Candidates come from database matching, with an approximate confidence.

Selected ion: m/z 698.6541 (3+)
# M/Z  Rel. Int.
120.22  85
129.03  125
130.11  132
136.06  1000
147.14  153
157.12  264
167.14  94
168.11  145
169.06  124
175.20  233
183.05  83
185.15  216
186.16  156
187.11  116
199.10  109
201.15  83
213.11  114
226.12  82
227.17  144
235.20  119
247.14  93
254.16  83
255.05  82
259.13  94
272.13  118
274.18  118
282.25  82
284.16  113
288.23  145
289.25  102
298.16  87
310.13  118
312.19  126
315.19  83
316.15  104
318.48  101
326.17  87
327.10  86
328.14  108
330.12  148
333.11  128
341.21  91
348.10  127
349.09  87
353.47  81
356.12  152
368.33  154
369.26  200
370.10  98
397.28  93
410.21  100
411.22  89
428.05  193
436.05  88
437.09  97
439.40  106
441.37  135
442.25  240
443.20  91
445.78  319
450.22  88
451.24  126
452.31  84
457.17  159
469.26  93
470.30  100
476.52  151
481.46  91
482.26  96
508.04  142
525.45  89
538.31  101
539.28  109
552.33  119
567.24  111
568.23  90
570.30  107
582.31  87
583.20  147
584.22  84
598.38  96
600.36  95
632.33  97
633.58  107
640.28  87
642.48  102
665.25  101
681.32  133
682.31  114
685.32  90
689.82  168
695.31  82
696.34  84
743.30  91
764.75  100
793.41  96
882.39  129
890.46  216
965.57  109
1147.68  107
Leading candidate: AIVSPFHS[+79.9663]PPSTPSS[+79.9663]PGIR (0.55) / AIVSPFHSPPST[+79.9663]PSS[+79.9663]PGIR (0.20) / AIVSPFHS[+79.9663]PPSTPS[+79.9663]SPGIR (0.10) / AIVSPFHSPPS[+79.9663]TPSS[+79.9663]PGIR (0.05)
Protein match: CapZ-interacting protein (Rcsd1, Q3UZA1); Protein positions: 113-131; Neutral mass: 2092.940 Da
Explained peaks under the best match: 120.22: imm. F, 157.12: a_2 or y_1-H2O, 167.14: b_2-H2O, 175.20: y_1, 185.15: b_2, 284.16: b_3, 288.23: y_2, 442.25: y_4, 443.20: y_4 M+1, 695.31: y_7-H3PO4, 696.34: y_6, 743.30: b_14++, 793.41: y_7

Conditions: Sample organism: Mus musculus. Instrument used: Orbitrap Fusion Lumos. Low-resolution MS/MS; allow 0.5 m/z on fragment masses.